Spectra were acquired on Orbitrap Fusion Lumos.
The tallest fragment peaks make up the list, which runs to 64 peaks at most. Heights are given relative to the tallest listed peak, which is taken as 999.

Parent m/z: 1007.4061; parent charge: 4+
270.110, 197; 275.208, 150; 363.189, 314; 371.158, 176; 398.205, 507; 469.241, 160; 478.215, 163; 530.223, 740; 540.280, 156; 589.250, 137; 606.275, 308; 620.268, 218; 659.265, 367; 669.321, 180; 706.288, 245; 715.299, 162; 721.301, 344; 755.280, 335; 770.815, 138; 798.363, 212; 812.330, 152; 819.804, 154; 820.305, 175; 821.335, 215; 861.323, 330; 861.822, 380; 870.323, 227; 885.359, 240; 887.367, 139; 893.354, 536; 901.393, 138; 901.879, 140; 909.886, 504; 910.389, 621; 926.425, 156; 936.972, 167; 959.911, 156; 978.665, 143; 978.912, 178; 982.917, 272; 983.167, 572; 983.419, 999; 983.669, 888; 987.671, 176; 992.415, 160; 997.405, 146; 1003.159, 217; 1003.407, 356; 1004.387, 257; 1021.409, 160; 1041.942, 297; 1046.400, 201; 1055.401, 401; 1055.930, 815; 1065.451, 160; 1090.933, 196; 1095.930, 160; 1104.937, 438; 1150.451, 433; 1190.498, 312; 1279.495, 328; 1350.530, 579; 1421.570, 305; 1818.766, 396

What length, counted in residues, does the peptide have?
36 amino acid residues.

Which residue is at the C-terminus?
K, that is, lysine.

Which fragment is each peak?
363.189 = y3 | 478.215 = y4 | 606.275 = y5 | 721.301 = y6 | 893.354 = y8 | 1021.409 = y9 | 1150.451 = y10 | 1279.495 = y11 | 1350.530 = y12 | 1421.570 = y13 | 1818.766 = y17 | 909.886 = y17^2+ | 530.223 = b4 | 659.265 = b5 | 885.359 = b7 | 755.280 = b12^2+ | 819.804 = b13^2+ | 870.323 = b14^2+ | 1055.401 = b18^2+ | 1104.937 = b19^2+ | 589.250 = y5-NH3 | 1003.407 = y9-H2O | 1004.387 = y9-NH3 | 620.268 = b10-H3PO4^2+ | 706.288 = b12-H3PO4^2+ | 770.815 = b13-H3PO4^2+ | 821.335 = b14-H3PO4^2+ | 861.323 = b14-H2O^2+ | 1046.400 = b18-H2O^2+ | 1190.498 = b22-H3PO4^2+ | 982.917 = parent-H3PO4^4+ | 1003.159 = parent-NH3^4+ | 270.110 = int PGD | 371.158 = int PGSE | 398.205 = int PGDK | 469.241 = int PGDKA | 540.280 = int PGDKAA | 820.305 = b13^2+ iso1 | 861.822 = b14-H2O^2+ iso1 | 910.389 = y17^2+ iso1 | 983.167 = parent-H3PO4^4+ iso1 | 983.419 = parent-H3PO4^4+ iso2 | 983.669 = parent-H3PO4^4+ iso3

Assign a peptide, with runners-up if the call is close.
REEDEPEERS(+79.97)GDETPGSEVPGDKAAEEQGDDQDSEK - 99%